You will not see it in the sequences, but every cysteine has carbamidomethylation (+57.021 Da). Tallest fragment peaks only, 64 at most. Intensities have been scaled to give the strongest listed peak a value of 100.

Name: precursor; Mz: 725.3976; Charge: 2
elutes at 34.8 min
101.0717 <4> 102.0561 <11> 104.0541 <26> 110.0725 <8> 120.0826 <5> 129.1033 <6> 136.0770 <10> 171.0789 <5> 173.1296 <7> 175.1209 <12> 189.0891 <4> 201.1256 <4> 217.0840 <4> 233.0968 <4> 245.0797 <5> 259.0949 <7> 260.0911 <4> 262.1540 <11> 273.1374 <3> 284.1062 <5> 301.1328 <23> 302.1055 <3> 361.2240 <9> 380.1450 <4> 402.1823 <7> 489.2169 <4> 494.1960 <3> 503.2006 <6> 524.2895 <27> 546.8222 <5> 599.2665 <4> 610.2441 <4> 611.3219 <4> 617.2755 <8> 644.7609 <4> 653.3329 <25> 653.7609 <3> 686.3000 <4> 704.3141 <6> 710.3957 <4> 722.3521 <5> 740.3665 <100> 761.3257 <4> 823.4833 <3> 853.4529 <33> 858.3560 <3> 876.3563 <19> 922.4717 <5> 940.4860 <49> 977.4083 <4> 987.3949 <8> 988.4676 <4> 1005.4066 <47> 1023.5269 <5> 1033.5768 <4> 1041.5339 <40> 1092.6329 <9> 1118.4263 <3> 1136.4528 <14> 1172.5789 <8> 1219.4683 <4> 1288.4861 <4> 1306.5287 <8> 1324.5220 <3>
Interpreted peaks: 175.1209 -> y1 | 102.0561 -> a1 | 1092.6329 -> y10 | 110.0725 -> Imm-H | 259.0949 -> b2 | 546.8222 -> y10++ | 710.3957 -> y6 | 611.3219 -> y5 | 823.4833 -> y7
Candidate: EEVPTALVEAHVR (prob. 0.90)
Modifications: none; Monoisotopic mass: 1448.7623 Da; Precursor error: +12.6 ppm; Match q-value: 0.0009; Residues the ladder does not order: P4-A6, E9-V12

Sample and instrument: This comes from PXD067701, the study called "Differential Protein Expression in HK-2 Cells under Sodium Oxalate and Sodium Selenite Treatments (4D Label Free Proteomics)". The sample under study is from Homo sapiens. Sample conditions: strain: HK-2; material: cells. The digestion used trypsin. The spectra come from Q Exactive, and fragmentation was by HCD.